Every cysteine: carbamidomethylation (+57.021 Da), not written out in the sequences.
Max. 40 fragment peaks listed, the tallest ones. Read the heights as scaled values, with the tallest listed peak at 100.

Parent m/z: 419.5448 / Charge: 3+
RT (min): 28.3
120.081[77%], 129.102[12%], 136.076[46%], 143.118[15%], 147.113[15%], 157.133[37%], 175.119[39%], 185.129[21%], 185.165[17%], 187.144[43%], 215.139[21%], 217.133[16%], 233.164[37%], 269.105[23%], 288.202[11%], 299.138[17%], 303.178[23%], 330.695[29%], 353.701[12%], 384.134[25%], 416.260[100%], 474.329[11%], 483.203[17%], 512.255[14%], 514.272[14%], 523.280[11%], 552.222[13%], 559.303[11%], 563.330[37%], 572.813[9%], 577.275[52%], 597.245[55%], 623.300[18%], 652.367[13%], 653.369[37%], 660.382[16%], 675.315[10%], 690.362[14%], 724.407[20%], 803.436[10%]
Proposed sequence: MHDVNPFLQR - 99%
Modifications: none
Theoretical neutral mass: 1255.6132 Da
Precursor mass error: -0.5 ppm
Intensity explained: 43%
Cleavages seen: 8 of 9
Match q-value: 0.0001
Organism: Psylliodes chrysocephalus
Neutral mass: 1255.613 Da
Order not fixed by the main ion series: M1-H2
Peak identities:
  120.08 immonium F
  175.12 y1
  269.11 b2
  303.18 y2
  330.70 y5++
  384.13 b3
  416.26 y3
  483.20 b4
  563.33 y4
  597.25 b5
  660.38 y5

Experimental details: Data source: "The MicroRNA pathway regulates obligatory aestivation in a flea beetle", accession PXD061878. Taxonomy: Psylliodes chrysocephalus. Conditions of this sample: material: whole body, adult females (pool of 4). The digesting enzyme was trypsin. Which instrument and fragmentation? Q Exactive and HCD.